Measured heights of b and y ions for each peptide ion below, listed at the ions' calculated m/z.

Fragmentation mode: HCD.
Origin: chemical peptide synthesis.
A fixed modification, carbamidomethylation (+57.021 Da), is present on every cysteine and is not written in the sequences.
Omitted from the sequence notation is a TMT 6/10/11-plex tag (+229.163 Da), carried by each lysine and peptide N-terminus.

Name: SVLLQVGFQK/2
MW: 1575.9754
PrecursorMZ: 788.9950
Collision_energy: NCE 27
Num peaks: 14
317.202 430 b1
376.276 819 y1
416.271 559 b2
504.334 300 y2
529.355 709 b3
642.439 899 b4
651.403 390 y3
708.424 999 y4
770.497 889 b5
807.493 749 y5
869.566 619 b6
935.551 529 y6
1161.719 340 y8
1201.714 290 b9

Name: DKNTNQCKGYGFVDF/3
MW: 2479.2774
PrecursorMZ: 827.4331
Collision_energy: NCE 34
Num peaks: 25
166.086 585 y1
281.113 585 y2
345.197 999 b1
351.731 264 b2²⁺
380.182 38 y3
408.753 415 b3²⁺
459.276 321 b4²⁺
516.298 754 b5²⁺
580.327 547 b6²⁺
660.343 264 b7²⁺
702.455 94 b2
816.498 151 b3
838.971 132 b8²⁺
867.482 245 b9²⁺
917.546 57 b4
949.014 207 b10²⁺
977.525 377 b11²⁺
1031.589 189 b5
1051.059 189 b12²⁺
1068.551 57 y14²⁺
1158.106 75 b14²⁺
1159.647 94 b6
1161.614 170 y8
1319.678 38 b7
1321.645 94 y9

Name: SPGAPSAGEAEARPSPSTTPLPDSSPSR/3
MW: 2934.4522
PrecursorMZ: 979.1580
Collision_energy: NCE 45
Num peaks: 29
175.119 380 y1
262.151 40 y2
317.202 529 b1
359.204 190 y3
373.177 20 y7²⁺
414.255 20 b2
446.236 90 y4
471.276 290 b3
533.268 999 y5
542.314 410 b4
648.295 40 y6
726.398 90 b6
745.348 160 y7
763.378 20 y15²⁺
797.435 40 b7
854.457 50 b8
858.432 30 y8
876.947 30 y17²⁺
955.484 210 y9
976.987 20 y19²⁺
983.500 60 b9
1054.537 30 b10
1056.532 40 y10
1105.538 10 y22²⁺
1157.580 20 y11
1183.579 20 b11
1341.664 40 y13
1428.697 20 y14
1525.749 60 y15

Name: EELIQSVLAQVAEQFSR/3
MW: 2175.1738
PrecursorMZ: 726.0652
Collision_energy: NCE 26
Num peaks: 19
175.119 200 y1
262.151 171 y2
409.219 171 y3
418.717 57 y7²⁺
537.278 200 y4
601.339 257 b3
666.321 371 y5
714.424 428 b4
737.358 999 y6
836.426 599 y7
842.482 285 b5
929.514 314 b6
964.485 571 y8
1028.583 514 b7
1035.522 485 y9
1141.667 200 b8
1148.606 400 y10
1212.704 143 b9
1334.706 57 y12

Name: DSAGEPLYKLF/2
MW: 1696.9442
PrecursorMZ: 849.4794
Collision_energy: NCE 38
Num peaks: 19
345.197 549 b1
432.229 300 b2
503.266 260 b3
505.318 10 y6²⁺
560.288 310 b4
636.428 310 y3
689.330 999 b5
710.398 619 b9²⁺
766.940 230 b10²⁺
786.383 170 b6
799.492 200 y4
899.467 270 b7
912.576 40 y5
1009.628 440 y6
1062.531 160 b8
1138.671 30 y7
1195.692 90 y8
1266.729 60 y9
1353.762 60 y10

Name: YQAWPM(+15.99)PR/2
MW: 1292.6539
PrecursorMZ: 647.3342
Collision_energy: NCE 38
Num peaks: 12
175.119 170 y1
272.172 340 y2
393.234 430 b1
516.260 70 y4
521.292 460 b2
592.329 999 b3
702.339 30 y5
773.376 50 y6
778.409 679 b4
875.461 50 b5
901.435 20 y7
1022.497 20 b6

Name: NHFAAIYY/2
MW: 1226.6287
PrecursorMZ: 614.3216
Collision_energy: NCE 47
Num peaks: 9
182.081 40 y1
344.213 250 b1
345.145 20 y2
350.192 210 b4²⁺
385.711 20 b5²⁺
481.272 999 b2
628.340 190 b3
699.378 200 b4
770.415 50 b5

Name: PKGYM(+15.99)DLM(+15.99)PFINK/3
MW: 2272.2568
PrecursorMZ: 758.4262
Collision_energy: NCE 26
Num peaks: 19
342.744 36 b2²⁺
376.276 156 y1
424.266 470 y5²⁺
452.786 36 b4²⁺
490.319 349 y2
497.783 108 y6²⁺
526.304 24 b5²⁺
583.818 493 b6²⁺
603.403 253 y3
640.360 325 b7²⁺
713.877 999 b8²⁺
750.471 169 y4
835.938 84 b10²⁺
847.524 831 y5
892.480 48 b11²⁺
994.559 72 y6
1107.643 36 y7
1166.628 24 b6
1426.747 36 b8